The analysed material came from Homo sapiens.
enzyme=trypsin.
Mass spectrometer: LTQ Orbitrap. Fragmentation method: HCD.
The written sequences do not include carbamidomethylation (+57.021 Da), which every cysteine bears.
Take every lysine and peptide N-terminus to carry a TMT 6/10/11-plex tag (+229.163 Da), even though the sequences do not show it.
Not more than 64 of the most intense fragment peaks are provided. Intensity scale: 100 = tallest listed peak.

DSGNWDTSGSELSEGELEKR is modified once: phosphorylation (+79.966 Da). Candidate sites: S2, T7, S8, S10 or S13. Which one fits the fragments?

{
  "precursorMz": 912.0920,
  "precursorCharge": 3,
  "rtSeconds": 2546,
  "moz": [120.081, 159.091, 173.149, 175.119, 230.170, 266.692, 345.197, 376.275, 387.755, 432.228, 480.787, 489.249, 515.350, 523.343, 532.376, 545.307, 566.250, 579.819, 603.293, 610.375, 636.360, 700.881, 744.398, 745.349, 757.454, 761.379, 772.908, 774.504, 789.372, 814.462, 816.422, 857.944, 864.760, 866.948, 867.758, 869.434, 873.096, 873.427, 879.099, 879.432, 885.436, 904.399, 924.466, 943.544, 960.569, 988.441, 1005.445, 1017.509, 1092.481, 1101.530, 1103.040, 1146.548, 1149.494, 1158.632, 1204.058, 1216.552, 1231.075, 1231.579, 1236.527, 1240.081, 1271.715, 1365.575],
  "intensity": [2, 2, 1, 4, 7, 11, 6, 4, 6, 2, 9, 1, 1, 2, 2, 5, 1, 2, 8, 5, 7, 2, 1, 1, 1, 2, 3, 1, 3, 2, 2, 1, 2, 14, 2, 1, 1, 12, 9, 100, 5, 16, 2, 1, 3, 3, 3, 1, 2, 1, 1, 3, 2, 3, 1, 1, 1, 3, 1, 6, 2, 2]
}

A modification at S13 accounts for b10 at 1236.527 and b11 at 1365.575, whereas one at S10 does not. b8 at 1092.481, b9 at 1149.494 and b11 at 1365.575 can be explained by S13 but not by S8. S13 accounts for b7 at 1005.445, b8 at 1092.481 and b11 at 1365.575, which T7 cannot do. So it is S13: DSGNWDTSGSELS(+79.97)EGELEKR.

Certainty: 99%
Fragment matches: [(159.091, "Imm-W"), (175.119, "y1"), (230.170, "tag ion"), (266.692, "y2²⁺"), (345.197, "b1"), (387.755, "y4²⁺"), (432.228, "b2"), (480.787, "y6²⁺"), (489.249, "b3"), (515.350, "y2-NH3"), (532.376, "y2"), (545.307, "y7²⁺"), (579.819, "y8-H3PO4²⁺"), (603.293, "b4"), (636.360, "y9-H3PO4²⁺"), (700.881, "y10-H3PO4²⁺"), (744.398, "y11-H3PO4²⁺"), (761.379, "a5"), (772.908, "y12-H3PO4²⁺"), (774.504, "y4"), (789.372, "b5"), (816.422, "y13-H3PO4²⁺"), (866.948, "y14-H3PO4²⁺"), (879.432, "prec-H3PO4³⁺"), (904.399, "b6"), (924.466, "y15-H3PO4²⁺"), (943.544, "y6-NH3"), (960.569, "y6"), (1005.445, "b7"), (1017.509, "y16-H3PO4²⁺"), (1092.481, "b8"), (1103.040, "y18-H3PO4²⁺"), (1146.548, "y19-H3PO4²⁺"), (1149.494, "b9"), (1158.632, "y8-H3PO4"), (1231.579, "b19-H3PO4²⁺"), (1236.527, "b10"), (1271.715, "y9-H3PO4"), (1365.575, "b11")]